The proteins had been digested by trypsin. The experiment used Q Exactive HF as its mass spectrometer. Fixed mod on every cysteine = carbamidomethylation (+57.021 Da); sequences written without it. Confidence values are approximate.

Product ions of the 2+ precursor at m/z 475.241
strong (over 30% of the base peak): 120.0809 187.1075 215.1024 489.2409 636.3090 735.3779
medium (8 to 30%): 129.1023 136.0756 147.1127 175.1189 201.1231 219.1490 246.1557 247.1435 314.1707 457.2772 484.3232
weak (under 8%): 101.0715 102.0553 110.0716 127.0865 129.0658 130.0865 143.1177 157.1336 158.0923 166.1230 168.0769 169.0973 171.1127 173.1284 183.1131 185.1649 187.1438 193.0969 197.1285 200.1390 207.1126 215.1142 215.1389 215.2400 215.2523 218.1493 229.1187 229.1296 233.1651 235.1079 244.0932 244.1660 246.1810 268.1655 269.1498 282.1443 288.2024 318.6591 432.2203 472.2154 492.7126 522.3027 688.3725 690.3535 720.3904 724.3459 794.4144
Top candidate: DVVFGGEAR (near certain, 99%)
Molecular formula: C41H64N12O14 | Monoisotopic mass: 948.4665 Da | Share of listed intensity explained: 71% | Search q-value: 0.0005 | Stretches of unproven order: D1-V2, G6-E7
Assigned peaks: 175.1189 (y1); 246.1557 (y2); 432.2203 (y4); 489.2409 (y5); 636.3090 (y6); 318.6591 (y6^2); 735.3779 (y7); 215.1024 (b2); 314.1707 (b3); 158.0923 (y1-17); 229.1296 (y2-17); 472.2154 (y5-17); 187.1075 (a2); 219.1490 (VF-28 internal); 244.0932 (GGE internal); 247.1435 (VF internal); 102.0553 (imm(E)); 120.0809 (imm(F))